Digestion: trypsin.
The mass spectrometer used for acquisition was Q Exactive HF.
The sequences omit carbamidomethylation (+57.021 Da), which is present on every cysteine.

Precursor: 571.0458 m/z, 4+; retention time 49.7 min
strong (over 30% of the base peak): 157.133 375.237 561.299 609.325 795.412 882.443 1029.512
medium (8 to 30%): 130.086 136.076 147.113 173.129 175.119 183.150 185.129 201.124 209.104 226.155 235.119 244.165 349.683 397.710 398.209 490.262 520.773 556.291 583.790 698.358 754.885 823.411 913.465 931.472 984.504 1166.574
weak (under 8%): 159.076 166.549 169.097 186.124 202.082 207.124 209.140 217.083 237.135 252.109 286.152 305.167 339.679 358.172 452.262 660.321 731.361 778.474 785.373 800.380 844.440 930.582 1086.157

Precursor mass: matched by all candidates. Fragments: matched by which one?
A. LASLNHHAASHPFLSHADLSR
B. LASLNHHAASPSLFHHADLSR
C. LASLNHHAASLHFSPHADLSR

It's C: LASLNHHAASLHFSPHADLSR. The b and y ion matches total 10 for A, 10 for B and 16 for C.

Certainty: high, 99%
Ions assigned:
  175.119 y1 +R
  375.237 y3 +LS
  490.262 y4 +D
  561.299 y5 +A
  698.358 y6 +H
  349.683 y6 2+
  795.412 y7 +P
  398.209 y7 2+
  882.443 y8 +S
  1029.512 y9 +F
  1166.574 y10 +H
  583.790 y10 2+
  754.885 y14 2+
  823.411 y15 2+ +H
  185.129 b2 +LA
  844.440 b8
  984.504 b10-H2O
  157.133 a2
  244.165 a3
  159.076 int(AS)
  173.129 int(SL-CO)
  201.124 int(SL)
  207.124 int(PH-CO)
  209.104 int(HA)
  235.119 int(PH)
  252.109 int(NH)